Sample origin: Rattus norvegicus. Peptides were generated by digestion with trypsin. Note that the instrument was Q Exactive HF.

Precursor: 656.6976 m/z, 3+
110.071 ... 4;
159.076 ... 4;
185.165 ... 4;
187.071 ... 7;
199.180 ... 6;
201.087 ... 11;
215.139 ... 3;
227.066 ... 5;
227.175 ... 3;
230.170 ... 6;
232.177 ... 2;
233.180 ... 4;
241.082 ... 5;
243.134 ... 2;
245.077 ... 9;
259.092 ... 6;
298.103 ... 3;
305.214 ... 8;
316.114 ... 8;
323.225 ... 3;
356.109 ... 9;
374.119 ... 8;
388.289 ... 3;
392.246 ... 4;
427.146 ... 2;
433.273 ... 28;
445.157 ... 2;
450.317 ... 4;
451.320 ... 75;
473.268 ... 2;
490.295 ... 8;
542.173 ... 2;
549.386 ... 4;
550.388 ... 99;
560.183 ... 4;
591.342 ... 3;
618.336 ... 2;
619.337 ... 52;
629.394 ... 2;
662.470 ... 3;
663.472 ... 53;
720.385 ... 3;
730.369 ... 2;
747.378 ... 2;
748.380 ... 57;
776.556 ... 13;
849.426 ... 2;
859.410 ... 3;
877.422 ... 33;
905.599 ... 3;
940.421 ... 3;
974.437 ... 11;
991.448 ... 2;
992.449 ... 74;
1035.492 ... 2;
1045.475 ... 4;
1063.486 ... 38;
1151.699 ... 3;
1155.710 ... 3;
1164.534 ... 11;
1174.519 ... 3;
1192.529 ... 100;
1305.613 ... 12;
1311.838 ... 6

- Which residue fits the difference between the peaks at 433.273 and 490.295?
  The difference is 57.022, which corresponds to glycine (G), residue mass 57.021.

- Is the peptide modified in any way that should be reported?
  Yes, record a TMTpro tag on the N-terminus and a TMTpro tag on K12.

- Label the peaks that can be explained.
  159.076 -> int. GE-CO; 187.071 -> int. GE; 199.180 -> int. II-CO; 201.087 -> int. AE; 215.139 -> int. EI-CO; 227.066 -> int. ED-H2O; 227.175 -> int. II; 241.082 -> int. EE-H2O; 243.134 -> int. EI; 245.077 -> int. ED; 259.092 -> int. EE; 298.103 -> int. GEE-H2O; 305.214 -> whole tag; 316.114 -> int. GEE; 356.109 -> int. EED-H2O; 374.119 -> int. EED; 433.273 -> b1; 445.157 -> int. GEEE; 451.320 -> y1; 473.268 -> b2-NH3; 490.295 -> b2; 550.388 -> y2; 591.342 -> a3; 619.337 -> b3; 663.472 -> y3; 720.385 -> a4; 730.369 -> b4-H2O; 748.380 -> b4; 776.556 -> y4; 849.426 -> a5; 859.410 -> b5-H2O; 877.422 -> b5; 905.599 -> y5; 974.437 -> b6-H2O; 992.449 -> b6; 1035.492 -> a7; 1045.475 -> b7-H2O; 1063.486 -> b7; 1164.534 -> a8; 1174.519 -> b8-H2O; 1192.529 -> b8; 1305.613 -> b9

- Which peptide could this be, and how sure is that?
  [+304.2071]-QGEEEDAEIIVK[+304.2071], probability 0.99

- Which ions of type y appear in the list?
  y1, y2, y3, y4 and y5.